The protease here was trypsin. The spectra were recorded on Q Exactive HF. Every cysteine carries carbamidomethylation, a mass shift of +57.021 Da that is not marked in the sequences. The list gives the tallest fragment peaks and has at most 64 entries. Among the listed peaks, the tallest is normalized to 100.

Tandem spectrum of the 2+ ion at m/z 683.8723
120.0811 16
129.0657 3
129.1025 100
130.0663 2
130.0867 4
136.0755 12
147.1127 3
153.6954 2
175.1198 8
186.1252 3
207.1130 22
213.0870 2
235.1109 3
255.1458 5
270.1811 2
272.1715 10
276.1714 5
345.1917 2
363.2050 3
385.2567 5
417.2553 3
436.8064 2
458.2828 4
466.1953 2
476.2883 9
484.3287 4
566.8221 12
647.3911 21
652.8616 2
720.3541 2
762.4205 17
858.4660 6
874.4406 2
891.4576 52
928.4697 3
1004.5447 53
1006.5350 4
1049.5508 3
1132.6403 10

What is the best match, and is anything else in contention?
1) SFKIEDYVLPR [0.99]

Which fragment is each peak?
120.0811: imm(F)
136.0755: imm(Y)
175.1198: y1
207.1130: a2
235.1109: b2
255.1458: y2-NH3
272.1715: y2
276.1714: int. FK
345.1917: b3-H2O
363.2050: b3
385.2567: y3
458.2828: b4-H2O
476.2883: b4
484.3287: y4
566.8221: y9^2
647.3911: y5
720.3541: b6
762.4205: y6
874.4406: y7-NH3
891.4576: y7
1004.5447: y8
1132.6403: y9

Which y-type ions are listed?
y1, y2, y3, y4, y5, y6, y7, y8 and y9.

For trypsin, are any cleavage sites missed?
1 found, after K3.